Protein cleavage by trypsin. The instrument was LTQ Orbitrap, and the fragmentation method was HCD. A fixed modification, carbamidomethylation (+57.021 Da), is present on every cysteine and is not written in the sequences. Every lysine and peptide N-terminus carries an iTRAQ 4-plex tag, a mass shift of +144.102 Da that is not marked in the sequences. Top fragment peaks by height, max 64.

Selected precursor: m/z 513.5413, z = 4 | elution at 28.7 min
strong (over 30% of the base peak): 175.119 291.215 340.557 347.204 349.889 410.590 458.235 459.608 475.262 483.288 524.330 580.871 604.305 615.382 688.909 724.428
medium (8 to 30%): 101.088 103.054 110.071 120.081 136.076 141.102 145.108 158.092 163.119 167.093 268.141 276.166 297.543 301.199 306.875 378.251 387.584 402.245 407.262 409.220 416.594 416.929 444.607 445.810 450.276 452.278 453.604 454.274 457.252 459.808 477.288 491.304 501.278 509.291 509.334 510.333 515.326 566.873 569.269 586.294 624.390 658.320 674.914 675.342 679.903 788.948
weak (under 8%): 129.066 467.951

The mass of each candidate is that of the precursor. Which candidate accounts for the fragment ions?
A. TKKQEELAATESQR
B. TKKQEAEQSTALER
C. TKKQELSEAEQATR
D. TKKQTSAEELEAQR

C. Compare the matched b and y ions: 6 for A, 5 for B, 19 for C and 5 for D.

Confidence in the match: 99%
Identified fragments: 145.108 tag ion | 158.092 y1-NH3 | 175.119 y1 | 276.166 y2 | 306.875 b4^3 | 347.204 y3 | 349.889 b5^3 | 387.584 b6^3 | 416.594 b7^3 | 416.929 b7^3 iso1 | 457.252 y4-H2O | 458.235 y4-NH3 | 459.608 b8^3 | 459.808 b4^2 | 475.262 y4 | 483.288 b9^3 | 515.326 b5-H2O^2 | 524.330 b5^2 | 580.871 b6^2 | 586.294 y5-H2O | 604.305 y5 | 615.382 b7-H2O^2 | 624.390 b7^2 | 658.320 y6-NH3 | 675.342 y6 | 679.903 b8-H2O^2 | 688.909 b8^2 | 724.428 b9^2 | 788.948 b10^2